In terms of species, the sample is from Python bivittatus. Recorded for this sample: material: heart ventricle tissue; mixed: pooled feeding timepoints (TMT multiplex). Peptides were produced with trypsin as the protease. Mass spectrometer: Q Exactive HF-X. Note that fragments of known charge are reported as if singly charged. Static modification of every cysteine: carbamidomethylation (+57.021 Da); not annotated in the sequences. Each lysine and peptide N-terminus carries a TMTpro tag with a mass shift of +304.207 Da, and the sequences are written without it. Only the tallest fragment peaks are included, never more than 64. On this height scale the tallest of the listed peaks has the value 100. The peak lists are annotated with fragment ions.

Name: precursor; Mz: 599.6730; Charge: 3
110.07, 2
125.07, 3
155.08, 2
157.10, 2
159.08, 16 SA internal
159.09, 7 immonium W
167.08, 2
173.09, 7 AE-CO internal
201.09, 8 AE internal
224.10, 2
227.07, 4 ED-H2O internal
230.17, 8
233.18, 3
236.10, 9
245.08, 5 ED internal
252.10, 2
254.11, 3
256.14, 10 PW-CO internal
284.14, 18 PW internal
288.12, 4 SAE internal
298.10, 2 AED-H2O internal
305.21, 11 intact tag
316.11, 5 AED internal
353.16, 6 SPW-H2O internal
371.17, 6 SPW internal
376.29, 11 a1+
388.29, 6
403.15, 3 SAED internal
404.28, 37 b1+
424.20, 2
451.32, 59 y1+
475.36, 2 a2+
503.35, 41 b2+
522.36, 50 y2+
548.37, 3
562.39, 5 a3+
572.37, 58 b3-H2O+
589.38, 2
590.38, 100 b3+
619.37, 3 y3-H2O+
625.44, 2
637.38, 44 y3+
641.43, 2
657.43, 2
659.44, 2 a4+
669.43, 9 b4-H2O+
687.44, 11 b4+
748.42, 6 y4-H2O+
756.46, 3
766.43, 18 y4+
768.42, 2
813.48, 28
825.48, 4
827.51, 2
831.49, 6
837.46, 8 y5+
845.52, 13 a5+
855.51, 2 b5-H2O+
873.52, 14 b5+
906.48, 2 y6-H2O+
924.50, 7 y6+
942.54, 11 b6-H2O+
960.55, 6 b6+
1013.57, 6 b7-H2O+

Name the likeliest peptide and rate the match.
* VVSPWSAEDAK, probability 99%